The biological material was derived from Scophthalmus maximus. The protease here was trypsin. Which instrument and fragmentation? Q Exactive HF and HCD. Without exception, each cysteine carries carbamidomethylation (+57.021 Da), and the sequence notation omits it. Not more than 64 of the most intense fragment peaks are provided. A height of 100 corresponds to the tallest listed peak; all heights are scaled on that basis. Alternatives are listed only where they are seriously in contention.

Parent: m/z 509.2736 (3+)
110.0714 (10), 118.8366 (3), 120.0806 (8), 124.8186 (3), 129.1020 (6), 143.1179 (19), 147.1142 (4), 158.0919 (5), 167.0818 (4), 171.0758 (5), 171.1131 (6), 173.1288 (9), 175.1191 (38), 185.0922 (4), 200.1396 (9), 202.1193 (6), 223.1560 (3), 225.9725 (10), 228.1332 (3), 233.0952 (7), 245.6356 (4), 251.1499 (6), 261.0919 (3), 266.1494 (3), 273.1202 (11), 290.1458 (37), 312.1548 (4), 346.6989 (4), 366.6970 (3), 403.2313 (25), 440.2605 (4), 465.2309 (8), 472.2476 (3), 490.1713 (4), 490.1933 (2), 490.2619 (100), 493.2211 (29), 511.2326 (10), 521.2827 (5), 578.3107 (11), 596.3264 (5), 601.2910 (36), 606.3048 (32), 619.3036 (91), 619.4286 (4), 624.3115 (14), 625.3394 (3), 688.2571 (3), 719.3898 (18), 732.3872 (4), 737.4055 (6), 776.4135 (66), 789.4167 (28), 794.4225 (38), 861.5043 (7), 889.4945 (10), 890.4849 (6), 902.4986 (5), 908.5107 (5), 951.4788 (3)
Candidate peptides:
* EMLHLLGIESIDR (prob. 0.99)
Formula: C66H112N18O21S; Monoisotopic mass: 1524.7970 Da; Error: +1.3 ppm; Precursor neutral mass: 1524.799 Da; Residues the ladder does not order: E1-M2, L3-H4
Marked peaks:
- 110.0714: Imm-H
- 143.1179: internal-LG-28
- 158.0919: y1-17
- 171.1131: internal-LG
- 175.1191: y1
- 202.1193: y3^2
- 223.1560: internal-LH-28
- 233.0952: a2
- 245.6356: y4^2
- 251.1499: internal-LH
- 261.0919: b2
- 273.1202: y2-17
- 290.1458: y2
- 366.6970: y6^2
- 403.2313: y3
- 472.2476: y4-18
- 490.2619: y4
- 493.2211: b4-18
- 511.2326: b4
- 596.3264: a5
- 601.2910: y5-18
- 606.3048: b5-18
- 619.3036: y5
- 624.3115: b5
- 719.3898: b6-18
- 732.3872: y6
- 737.4055: b6
- 776.4135: b7-18
- 789.4167: y7
- 794.4225: b7
- 889.4945: b8-18
- 902.4986: y8